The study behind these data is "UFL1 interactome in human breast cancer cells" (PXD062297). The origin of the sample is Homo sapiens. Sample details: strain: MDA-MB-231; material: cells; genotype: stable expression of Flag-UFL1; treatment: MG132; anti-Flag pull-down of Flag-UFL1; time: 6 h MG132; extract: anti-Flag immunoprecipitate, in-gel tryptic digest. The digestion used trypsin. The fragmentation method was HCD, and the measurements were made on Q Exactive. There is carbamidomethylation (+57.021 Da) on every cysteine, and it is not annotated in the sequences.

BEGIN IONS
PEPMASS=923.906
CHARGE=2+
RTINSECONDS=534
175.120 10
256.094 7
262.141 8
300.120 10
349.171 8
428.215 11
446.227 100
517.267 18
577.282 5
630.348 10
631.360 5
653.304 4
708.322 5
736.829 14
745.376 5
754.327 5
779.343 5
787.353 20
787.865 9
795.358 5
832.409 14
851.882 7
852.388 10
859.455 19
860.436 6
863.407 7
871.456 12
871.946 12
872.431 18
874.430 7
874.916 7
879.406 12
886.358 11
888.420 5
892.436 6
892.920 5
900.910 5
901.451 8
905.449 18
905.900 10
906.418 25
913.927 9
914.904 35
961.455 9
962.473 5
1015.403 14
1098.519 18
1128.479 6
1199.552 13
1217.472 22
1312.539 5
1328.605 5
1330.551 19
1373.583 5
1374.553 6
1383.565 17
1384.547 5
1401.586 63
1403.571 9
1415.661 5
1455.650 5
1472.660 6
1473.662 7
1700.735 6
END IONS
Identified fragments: y2 +DK = 262.141 | y3 +S = 349.171 | y4 +P = 446.227 | y5 +A = 517.267 | y6 +L = 630.348 | y7 +D = 745.376 | y8 +S = 832.409 | y9 +E = 961.455 | y10 +H = 1098.519 | y11 +T = 1199.552 | y12 +E = 1328.605 | y13^2 +S = 708.322 | y14 +G = 1472.660 | y14^2 = 736.829 | y15^2 +T = 787.353 | y16^2 +E = 851.882 | b9 = 886.358 | b10 +E = 1015.403 | b12 +SD = 1217.472 | b13 +L = 1330.551 | b14 +A = 1401.586 | y4-H2O = 428.215 | y14-NH3 = 1455.650 | b3-H2O = 256.094 | b13-H2O = 1312.539 | b14-H2O = 1383.565 | a14 = 1373.583 | p-H2O^2 = 914.904 | internal-PSD = 300.120 | y16^2 iso1 = 852.388 | y14 iso1 = 1473.662
Peptide call: GSETGSETHESDLAPSDK, almost certain
Modified residues: none
Explained intensity: 64%
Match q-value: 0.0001
From protein: Protein PRRC2A (PRRC2A, P48634)
Protein positions: 1105-1122
Species: Homo sapiens
Neutral mass: 1845.797 Da
Residues the ladder does not order: G1-S2, D17-K18